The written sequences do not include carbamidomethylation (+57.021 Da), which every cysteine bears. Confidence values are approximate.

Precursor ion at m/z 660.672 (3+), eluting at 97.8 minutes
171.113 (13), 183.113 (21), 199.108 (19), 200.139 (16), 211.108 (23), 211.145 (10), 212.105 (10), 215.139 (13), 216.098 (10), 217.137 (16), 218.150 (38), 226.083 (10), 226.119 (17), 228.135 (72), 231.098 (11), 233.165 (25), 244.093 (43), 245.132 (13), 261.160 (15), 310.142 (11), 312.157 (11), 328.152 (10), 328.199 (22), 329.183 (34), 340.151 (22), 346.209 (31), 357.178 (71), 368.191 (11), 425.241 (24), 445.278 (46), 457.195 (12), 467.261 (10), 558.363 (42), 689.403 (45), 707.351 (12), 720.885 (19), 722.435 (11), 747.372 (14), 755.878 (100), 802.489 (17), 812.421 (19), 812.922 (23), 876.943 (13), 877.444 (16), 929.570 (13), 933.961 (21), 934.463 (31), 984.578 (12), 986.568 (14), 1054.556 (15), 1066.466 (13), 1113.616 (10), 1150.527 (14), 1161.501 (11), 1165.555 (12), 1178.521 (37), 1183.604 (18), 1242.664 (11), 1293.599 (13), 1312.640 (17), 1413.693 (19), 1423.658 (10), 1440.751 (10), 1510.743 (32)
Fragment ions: 218.150: y2 +AK | 346.209: y3 +Q | 445.278: y4 +V | 558.363: y5 +I | 689.403: y6 +M | 802.489: y7 +I | 1054.556: y9 +TE[+21.9819] | 1183.604: y10 +E | 1312.640: y11 +E | 1413.693: y12 +T | 707.351: y12^2 | 1510.743: y13 +P | 755.878: y13^2 | 812.421: y14^2 +L | 876.943: y15^2 +E | 933.961: y16^2 +N | 228.135: b2 +IN | 357.178: b3 +E | 1178.521: b10 | 328.199: y3-H2O | 211.108: b2-NH3 | 340.151: b3-NH3 | 1161.501: b10-NH3 | 200.139: a2 | 329.183: a3 | 1150.527: a10 | 171.113: int. PT-CO | 199.108: int. PT | 211.145: int. LP | 216.098: int. NE-CO | 217.137: int. IM-CO | 226.083: int. NE-H2O | 231.098: int. TE | 244.093: int. NE | 245.132: int. IM | 310.142: int. PTE-H2O | 328.152: int. PTE | 457.195: int. PTEE | 812.922: y14^2 M+1 | 877.444: y15^2 M+1 | 934.463: y16^2 M+1
Best hit: INELPTEETEIMIVQAK plus a sodium ion in place of a proton (+21.982 Da), site not determined 90%
Species: Homo sapiens
Measured neutral mass: 1978.994 Da

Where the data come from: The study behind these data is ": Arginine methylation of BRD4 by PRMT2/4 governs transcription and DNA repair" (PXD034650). The sample material stems from Homo sapiens. The sample: strain: HEK293T; material: Myc-BRD4 immunoprecipitate gel band; genotype: overexpression of Myc-BRD4. Proteins were digested with trypsin. Acquisition: HCD on Orbitrap Fusion Lumos.